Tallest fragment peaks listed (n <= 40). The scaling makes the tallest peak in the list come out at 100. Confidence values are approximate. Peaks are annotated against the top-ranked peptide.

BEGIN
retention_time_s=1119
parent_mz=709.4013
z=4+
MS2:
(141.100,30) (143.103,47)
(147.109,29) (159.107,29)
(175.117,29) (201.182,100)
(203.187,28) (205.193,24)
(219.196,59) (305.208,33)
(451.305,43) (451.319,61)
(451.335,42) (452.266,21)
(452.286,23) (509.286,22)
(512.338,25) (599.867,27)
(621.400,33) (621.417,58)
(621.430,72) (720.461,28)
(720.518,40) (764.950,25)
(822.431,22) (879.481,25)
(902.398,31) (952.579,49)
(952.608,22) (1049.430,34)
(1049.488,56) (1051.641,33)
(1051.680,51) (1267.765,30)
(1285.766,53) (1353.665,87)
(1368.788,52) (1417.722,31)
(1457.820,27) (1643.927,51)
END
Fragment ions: 451.319 y1; 621.430 y3; 952.608 b3; 1051.680 b4; 599.867 b5 2+; 1285.766 b6; 764.950 b9 2+; 1643.927 b10; 879.481 b11 2+; 1267.765 b6-H2O; 1368.788 b7-H2O
Proposed sequence: (itraq8)-K(itraq8)SQVFSTAADNQTQVGIK(itraq8)
Estimated confidence: high, 99%
Modified residues: an iTRAQ 8-plex tag on the N-terminus, an iTRAQ 8-plex tag on K1 and an iTRAQ 8-plex tag on K18; Formula: C103[13C]21H208N33[15N]3O38; Mass error: -10.7 ppm; Backbone bonds with an ion: 9 of 17; Residues the ladder does not order: K1-Q3, T7-A9, Q12-V15, G16-I17

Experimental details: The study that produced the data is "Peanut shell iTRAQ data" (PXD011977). The biological material was derived from Arachis hypogaea. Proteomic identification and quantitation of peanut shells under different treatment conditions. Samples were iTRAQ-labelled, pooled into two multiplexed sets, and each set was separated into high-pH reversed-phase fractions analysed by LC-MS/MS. Experimental condition: run type: fraction series; material: shell; extract: high-pH reversed-phase peptide fraction; itraq channels: mixed treatment conditions. Digestion enzyme: trypsin. These spectra were measured on TripleTOF 5600.